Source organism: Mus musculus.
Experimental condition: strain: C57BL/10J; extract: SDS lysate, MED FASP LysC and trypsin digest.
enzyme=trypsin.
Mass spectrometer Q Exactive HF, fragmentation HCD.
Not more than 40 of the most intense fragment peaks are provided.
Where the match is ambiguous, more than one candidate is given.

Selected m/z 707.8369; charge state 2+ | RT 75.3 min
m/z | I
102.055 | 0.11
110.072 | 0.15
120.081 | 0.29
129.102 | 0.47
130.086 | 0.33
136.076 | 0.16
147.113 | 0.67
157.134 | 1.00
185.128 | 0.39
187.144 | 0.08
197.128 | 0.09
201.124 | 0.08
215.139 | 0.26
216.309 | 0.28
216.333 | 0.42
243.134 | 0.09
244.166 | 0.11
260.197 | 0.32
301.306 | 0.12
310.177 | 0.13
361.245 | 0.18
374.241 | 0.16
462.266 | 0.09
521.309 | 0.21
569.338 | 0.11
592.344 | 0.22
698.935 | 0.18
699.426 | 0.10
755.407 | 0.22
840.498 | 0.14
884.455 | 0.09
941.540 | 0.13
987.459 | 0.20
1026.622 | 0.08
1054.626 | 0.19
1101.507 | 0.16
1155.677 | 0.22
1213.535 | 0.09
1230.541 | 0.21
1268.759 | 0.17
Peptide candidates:
#1 AIENCEYAFNLK - near certain, 99%
Mods: none
Monoisotopic mass: 1413.6599 Da
Mass error: -0.4 ppm
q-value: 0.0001
Observed mass: 1413.659 Da
Order not fixed by the main ion series: A1-I2
Interpreted peaks: y1+ (147.113), y2+ (260.197), y3+ (374.241), y4+ (521.309), y5+ (592.344), y6+ (755.407), y7+ (884.455), y8+ (987.459), y9+ (1101.507), y10+ (1230.541), b2+ (185.128), y1-H2O+ (129.102), y1-NH3+ (130.086), y10-NH3+ (1213.535), a2+ (157.134), IE-CO internal (215.139), IE internal (243.134), imm. E (102.055), imm. F (120.081), imm. Y (136.076)